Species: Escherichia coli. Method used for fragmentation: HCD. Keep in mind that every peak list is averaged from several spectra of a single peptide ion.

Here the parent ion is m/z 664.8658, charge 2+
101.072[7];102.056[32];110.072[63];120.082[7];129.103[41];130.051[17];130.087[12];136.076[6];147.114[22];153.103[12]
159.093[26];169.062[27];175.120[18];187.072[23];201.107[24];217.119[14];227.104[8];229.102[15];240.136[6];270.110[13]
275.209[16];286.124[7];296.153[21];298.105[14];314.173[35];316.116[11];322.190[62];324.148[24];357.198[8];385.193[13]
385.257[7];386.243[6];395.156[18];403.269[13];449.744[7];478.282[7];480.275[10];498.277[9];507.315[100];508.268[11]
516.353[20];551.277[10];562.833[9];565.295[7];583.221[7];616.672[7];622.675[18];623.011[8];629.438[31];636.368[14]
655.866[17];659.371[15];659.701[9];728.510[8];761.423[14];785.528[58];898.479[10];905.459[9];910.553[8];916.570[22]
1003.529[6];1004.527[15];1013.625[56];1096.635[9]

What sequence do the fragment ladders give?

The precursor appears at m/z 664.8658 with charge 2+; its neutral mass is 1327.717 Da.

y series, reading in from the C-terminus, initial value water plus a proton (19.018):
y1 147.114: +128.096 = K
y2 275.209: +128.095 = K
y3 403.269: +128.060 = Q
y4 516.353: +113.084 = L/I
y5 629.438: +113.085 = L/I
y6 728.510: +99.072 = V
y7 785.528: +57.018 = G
y8 916.570: +131.042 = M
y9 1013.625: +97.055 = P
Going from the last y ion to the whole peptide (MH+): 315.10 = residues not identified by this step

Starting from a proton (1.007), the b series reads from the N-terminus:
b 187.072: +186.065 = a gap that may be W, or A + D, or E + G (this step gives no order)
b 316.116: +129.044 = E

Reading, N- to C-terminus: [gap 186.065]EPMGVLLQKK (unresolved stretches are given as masses). L is written for L/I.

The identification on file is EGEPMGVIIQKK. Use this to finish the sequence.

The gap of 186.065 is EG, calculated 186.064.
Total: 1327.717 Da calculated, 1327.717 Da from the precursor.

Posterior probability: 0.99
Marked peaks: {"imm. Q": 101.072, "a1": 102.056, "y1-H2O": 129.103, "y1-NH3": 130.087, "y1": 147.114, "b2-H2O": 169.062, "b2": 187.072, "internal-PM-CO": 201.107, "internal-EP": 227.104, "internal-PM": 229.102, "y2": 275.209, "internal-PMG": 286.124, "b3-H2O": 298.105, "b3": 316.116, "internal-PMGV": 385.193, "y3-H2O": 385.257, "y3-NH3": 386.243, "b4-H2O": 395.156, "y3": 403.269, "internal-PMGVI": 498.277, "y9^2+": 507.315, "y4": 516.353, "y10-H2O^2+": 562.833, "b6-H2O": 583.221, "y5": 629.438, "precursor-H2O^2+": 655.866, "y6": 728.510, "y7": 785.528, "y8": 916.570, "y9": 1013.625}